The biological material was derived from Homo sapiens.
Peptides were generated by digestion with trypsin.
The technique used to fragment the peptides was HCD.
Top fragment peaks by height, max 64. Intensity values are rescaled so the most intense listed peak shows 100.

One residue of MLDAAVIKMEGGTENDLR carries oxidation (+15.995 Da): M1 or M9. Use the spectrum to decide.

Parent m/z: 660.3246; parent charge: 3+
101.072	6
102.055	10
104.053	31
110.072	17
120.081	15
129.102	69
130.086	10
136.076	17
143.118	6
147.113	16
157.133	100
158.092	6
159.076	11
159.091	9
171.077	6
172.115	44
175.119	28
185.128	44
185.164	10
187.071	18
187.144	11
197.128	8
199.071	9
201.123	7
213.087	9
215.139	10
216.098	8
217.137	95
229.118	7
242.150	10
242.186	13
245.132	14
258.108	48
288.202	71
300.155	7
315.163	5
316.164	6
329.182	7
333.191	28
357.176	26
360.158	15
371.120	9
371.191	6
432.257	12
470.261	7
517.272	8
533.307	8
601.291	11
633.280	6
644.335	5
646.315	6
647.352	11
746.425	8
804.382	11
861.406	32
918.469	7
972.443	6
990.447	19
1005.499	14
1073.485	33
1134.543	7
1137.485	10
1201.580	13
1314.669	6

Placement on M9 fits b2 at 245.132, b3 at 360.158 and y10 at 1137.485; placement on M1 does not. Modification site M9, peptide MLDAAVIKM(+15.99)EGGTENDLR.

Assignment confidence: 99%
Peak assignments: 217.137: a2 | 288.202: y2 | 258.108: internal DAA | 1073.485: y10-64 | 861.406: y8 | 104.053: M immonium | 175.119: y1 | 357.176: internal DAAV | 990.447: y9 | 360.158: b3 | 245.132: b2 | 1201.580: y11-64 | 804.382: y7 | 102.055: E immonium | 242.150: internal AAV | 1137.485: y10 | 216.098: internal GGT | 517.272: y4 | 300.155: internal LDA | 1314.669: y12-64 | 158.092: y1-17 | 371.191: internal LDAA | 646.315: y5 | 972.443: y9-18